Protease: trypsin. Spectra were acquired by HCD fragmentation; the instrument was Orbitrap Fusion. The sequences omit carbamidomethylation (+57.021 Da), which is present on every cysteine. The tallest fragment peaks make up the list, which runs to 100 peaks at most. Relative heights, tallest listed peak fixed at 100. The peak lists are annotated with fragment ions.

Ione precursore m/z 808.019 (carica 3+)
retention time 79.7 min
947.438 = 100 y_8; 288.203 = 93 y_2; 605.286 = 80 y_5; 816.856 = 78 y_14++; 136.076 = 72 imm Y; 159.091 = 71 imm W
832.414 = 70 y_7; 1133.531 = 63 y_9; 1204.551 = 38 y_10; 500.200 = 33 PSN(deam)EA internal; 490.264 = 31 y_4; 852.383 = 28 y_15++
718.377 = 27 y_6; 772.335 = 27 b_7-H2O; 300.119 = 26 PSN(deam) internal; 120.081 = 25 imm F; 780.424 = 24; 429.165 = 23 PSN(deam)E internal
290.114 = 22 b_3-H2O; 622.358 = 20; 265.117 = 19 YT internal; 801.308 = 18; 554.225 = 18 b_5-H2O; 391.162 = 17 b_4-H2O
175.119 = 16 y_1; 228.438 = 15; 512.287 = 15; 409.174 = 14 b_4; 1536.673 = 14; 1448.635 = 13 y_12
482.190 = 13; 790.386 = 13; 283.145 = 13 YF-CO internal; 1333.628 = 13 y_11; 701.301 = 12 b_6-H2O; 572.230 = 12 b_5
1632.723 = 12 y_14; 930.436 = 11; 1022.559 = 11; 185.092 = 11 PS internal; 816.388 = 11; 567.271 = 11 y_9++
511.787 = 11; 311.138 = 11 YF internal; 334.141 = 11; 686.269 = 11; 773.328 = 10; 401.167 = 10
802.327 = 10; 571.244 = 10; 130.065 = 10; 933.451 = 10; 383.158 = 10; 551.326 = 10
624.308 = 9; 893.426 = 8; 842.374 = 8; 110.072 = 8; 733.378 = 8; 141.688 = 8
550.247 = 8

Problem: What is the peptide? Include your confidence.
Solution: GSYTYFAPSN(deam)EAWDNLDSDIR
ID confidence: fairly high

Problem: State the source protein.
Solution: Periostin (Postn, A0A8I6AHK0), residues 132 to 152; it is shared, with other genes numbering 1.

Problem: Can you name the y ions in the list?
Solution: y1, y2, y4, y5, y6, y7, y8, y9, y10, y11, y12, y14 and y15.

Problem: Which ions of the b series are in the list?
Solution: b4 and b5.